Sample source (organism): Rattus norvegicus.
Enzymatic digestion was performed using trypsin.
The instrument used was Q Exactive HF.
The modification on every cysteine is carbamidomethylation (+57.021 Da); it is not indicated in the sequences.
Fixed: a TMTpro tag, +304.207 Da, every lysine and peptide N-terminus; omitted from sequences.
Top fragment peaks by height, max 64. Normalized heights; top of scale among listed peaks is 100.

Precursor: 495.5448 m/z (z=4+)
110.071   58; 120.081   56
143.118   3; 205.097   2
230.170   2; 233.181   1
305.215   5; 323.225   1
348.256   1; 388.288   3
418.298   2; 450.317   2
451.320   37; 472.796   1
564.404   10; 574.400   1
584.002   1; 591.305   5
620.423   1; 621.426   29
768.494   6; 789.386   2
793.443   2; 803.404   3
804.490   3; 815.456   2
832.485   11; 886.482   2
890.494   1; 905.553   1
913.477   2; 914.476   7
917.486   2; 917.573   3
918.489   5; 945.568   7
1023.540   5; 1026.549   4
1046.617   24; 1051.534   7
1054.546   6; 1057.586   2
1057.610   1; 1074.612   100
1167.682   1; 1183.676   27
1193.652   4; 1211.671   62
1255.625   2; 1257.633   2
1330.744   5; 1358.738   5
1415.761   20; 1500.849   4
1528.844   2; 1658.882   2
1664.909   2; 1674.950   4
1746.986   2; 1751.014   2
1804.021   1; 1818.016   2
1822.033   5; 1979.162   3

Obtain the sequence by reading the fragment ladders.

Since the precursor at m/z 495.5448 has charge 4+, its neutral mass is 1978.150 Da.

y series (read from the C-terminus; start 19.018, water plus a proton):
y1 451.320: +432.302 = K(+304.21)
y2 564.404: +113.084 = L/I
y3 621.426: +57.022 = G
y4 768.494: +147.068 = F
y5 905.553: +137.059 = H
Beyond the last y ion, up to the whole peptide (MH+): 1073.60 = an unresolved gap

The b ions, taken from the N-terminus, build up from a proton (1.007):
b1 418.298: +417.291 = L/I with the terminal +304.21
b2 574.400: +156.102 = R
b4 832.485: +258.085 = a gap consistent with E + E
b5 945.568: +113.083 = L/I
b6 1074.612: +129.044 = E
b7 1211.671: +137.059 = H
b8 1358.738: +147.067 = F
b9 1415.761: +57.023 = G
b10 1528.844: +113.083 = L/I
The last b ion falls 432.30 short of MH+ minus water, which corresponds to K(+304.21)

Sequence with mass gaps: LR[gap 258.085]LEHFGLK. Each L may be isoleucine.

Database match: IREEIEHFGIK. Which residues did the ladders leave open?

EE weighs 258.085, for the gap of 258.085.
Its calculated mass is 1978.150 Da, and the precursor gives 1978.150.

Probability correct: 0.99
Peak annotations:
m/z 1074.612: b6
m/z 1211.671: b7
m/z 110.071: immonium H
m/z 120.081: immonium F
m/z 451.320: y1
m/z 621.426: y3
m/z 1183.676: a7
m/z 1046.617: a6
m/z 1415.761: b9
m/z 832.485: b4
m/z 564.404: y2
m/z 945.568: b5
m/z 768.494: y4
m/z 1330.744: a8
m/z 305.215: tag ion
m/z 1358.738: b8
m/z 1500.849: a10
m/z 1193.652: b7-H2O
m/z 917.573: a5
m/z 1979.162: precursor
m/z 804.490: a4
m/z 418.298: b1
m/z 815.456: b4-NH3
m/z 1528.844: b10
m/z 205.097: FG internal
m/z 1057.586: b6-NH3
m/z 905.553: y5
m/z 574.400: b2